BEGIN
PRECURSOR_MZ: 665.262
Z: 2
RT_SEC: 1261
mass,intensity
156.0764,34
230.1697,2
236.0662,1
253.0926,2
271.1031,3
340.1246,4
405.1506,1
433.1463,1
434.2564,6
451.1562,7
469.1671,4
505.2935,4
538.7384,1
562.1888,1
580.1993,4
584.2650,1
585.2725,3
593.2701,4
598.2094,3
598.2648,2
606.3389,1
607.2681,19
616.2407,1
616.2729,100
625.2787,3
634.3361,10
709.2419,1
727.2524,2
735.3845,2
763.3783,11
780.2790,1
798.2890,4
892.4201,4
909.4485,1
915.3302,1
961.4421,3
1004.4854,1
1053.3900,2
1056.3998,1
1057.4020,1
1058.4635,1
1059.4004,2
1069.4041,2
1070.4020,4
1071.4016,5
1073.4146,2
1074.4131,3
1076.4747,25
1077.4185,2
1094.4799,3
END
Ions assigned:
156.0764 y1 +H
271.1031 y2 +D
434.2564 b1 +[TMTpro]-E
505.2935 b2 +A
634.3361 b3 +E
763.3783 b4 +E
892.4201 b5 +E
253.0926 y2-H2O
340.1246 y3-H3PO4
469.1671 y4-H3PO4
598.2094 y5-H3PO4
727.2524 y6-H3PO4
798.2890 y7-H3PO4
961.4421 b6-H3PO4
1076.4747 b7-H3PO4
606.3389 a3
735.3845 a4
616.2729 precursor-H3PO4²⁺
Shortlist:
1. [TMTpro]-EAEEES[Phospho]DH: 0.99
Molecular formula: C44[13C]7H78N11[15N]2O26P | Explained intensity: 72% | Organism: Homo sapiens | Precursor neutral mass: 1328.509 Da

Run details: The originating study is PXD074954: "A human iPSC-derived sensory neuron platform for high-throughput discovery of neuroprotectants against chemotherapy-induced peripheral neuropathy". Sample organism: Homo sapiens. The study builds a human iPSC-derived sensory neuron model of paclitaxel-induced axon degeneration and screens kinase inhibitors for neuroprotection, identifying STE20 kinases (MAP4K4, MINK1, TNIK) as targets. This dataset holds the 24 high-pH reversed-phase fractions of one TMTpro 18plex phosphoproteome multiplex, in which the compared conditions are mixed within each run. Sample details: run type: fraction series; extract: Fe-NTA phosphopeptide enrichment; fraction: 5. The proteins were cleaved with trypsin. The measurements used Orbitrap Ascend as the mass spectrometer and HCD for fragmentation.